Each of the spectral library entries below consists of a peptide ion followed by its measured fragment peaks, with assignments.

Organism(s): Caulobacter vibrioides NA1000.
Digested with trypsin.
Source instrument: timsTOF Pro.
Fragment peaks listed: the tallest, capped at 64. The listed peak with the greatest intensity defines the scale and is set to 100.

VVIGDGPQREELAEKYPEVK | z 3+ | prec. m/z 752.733
227.101 1 int. PE
246.181 4 y2
395.167 2
472.274 10 y4
484.274 2 b5
581.273 1
590.799 2 b11 2+
617.327 1 y5-H2O
635.339 6 y5
661.347 1
664.237 1
730.277 1
747.395 2
763.430 3 y6
775.425 1
841.394 2
853.403 1
889.442 3
892.472 1 y7
906.943 2
942.491 1
945.491 1
948.461 1
956.472 2
963.508 4 y8
963.974 2 y17-H2O 2+
965.493 2
982.452 2
1076.597 4 y9
1095.536 2
1109.526 1
1138.579 1
1162.543 1
1166.584 1
1180.586 1
1180.593 6 b11
1295.609 2
1423.711 2
1485.682 3
1490.783 2 y12
1503.696 52
1586.779 2
1715.899 3 y14
1748.907 2
1755.920 1
1772.912 18 y15
1784.922 4 b16
1798.851 2
1887.940 6 y16
1912.968 1
1931.956 2
1944.960 36 y17
2011.008 8 b18
2040.028 3 y18-H2O
2058.046 100 y18
2082.098 1
2110.065 3 b19
2157.116 14 y19
2157.137 2
2237.165 5
2256.185 62 p
Certainty: 99%